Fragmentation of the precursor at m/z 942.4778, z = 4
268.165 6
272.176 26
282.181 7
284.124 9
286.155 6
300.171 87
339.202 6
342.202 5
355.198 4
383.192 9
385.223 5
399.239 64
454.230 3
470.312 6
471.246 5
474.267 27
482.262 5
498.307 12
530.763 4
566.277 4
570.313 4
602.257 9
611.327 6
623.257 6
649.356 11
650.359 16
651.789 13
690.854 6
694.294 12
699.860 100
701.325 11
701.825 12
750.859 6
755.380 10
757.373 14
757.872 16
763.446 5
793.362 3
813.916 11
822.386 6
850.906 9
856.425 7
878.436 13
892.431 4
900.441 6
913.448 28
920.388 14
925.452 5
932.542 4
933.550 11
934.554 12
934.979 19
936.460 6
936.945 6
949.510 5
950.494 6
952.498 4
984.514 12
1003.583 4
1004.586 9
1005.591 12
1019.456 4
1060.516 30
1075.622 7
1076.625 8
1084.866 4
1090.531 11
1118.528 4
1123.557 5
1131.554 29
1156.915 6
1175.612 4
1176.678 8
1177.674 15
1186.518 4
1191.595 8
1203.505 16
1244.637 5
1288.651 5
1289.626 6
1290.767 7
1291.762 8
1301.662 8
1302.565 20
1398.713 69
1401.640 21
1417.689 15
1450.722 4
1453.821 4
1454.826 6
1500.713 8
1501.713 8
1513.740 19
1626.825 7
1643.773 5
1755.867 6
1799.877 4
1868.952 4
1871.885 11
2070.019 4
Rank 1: IWVVPSWHDAPEPDAVVLELDPGLAFGTGSHPTTR
Conf.: confident
Modifications: none
Calculated mass: 3765.8791 Da
Error: +0.8 ppm
Intensity explained: 66%
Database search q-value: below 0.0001
Protein's organism: Cupriavidus necator
Observed mass: 3765.882 Da
Marked peaks:
y4 474.267
y5 611.327
y7 755.380
y8 856.425
y9 913.448
y10 1060.516
y10^2 530.763
y11 1131.554
y11^2 566.277
y12 1244.637
y13 1301.662
y14 1398.713
y14^2 699.860
y15 1513.740
y15^2 757.373
y16 1626.825
y16^2 813.916
y17 1755.867
y17^2 878.436
y18 1868.952
y18^2 934.979
y19^2 984.514
y23^2 1175.612
y31^3 1090.531
y32^3 1123.557
b2 300.171
b3 399.239
b4 498.307
b10 1191.595
b11 1288.651
b12 1417.689
b13^2 757.872
b15^2 850.906
b16 1799.877
b16^2 900.441
y14-H2O^2 690.854
a2 272.176
a4 470.312
int(PGL) 268.165
int(DAP) 284.124
int(WV) 286.155
int(PGLA) 339.202
int(VLE) 342.202
int(PDAV) 383.192
int(WVV) 385.223
int(LELD) 471.246
int(PDAVV) 482.262
int(PSWHD) 623.257
int(PSWHDA) 694.294

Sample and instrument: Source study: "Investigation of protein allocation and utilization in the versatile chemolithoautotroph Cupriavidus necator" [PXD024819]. Sample organism: Cupriavidus necator H16. Recorded for this sample: strain: H16 (DSM 428); genome: GCA_000009285.2; material: whole cells; setting: chemostat steady state; medium: minimal medium, ammonium limitation (fructose carbon source); dilution rate: 0.25 per hour. The peptides result from digestion with trypsin. The spectra come from Q Exactive HF, and fragmentation was by HCD.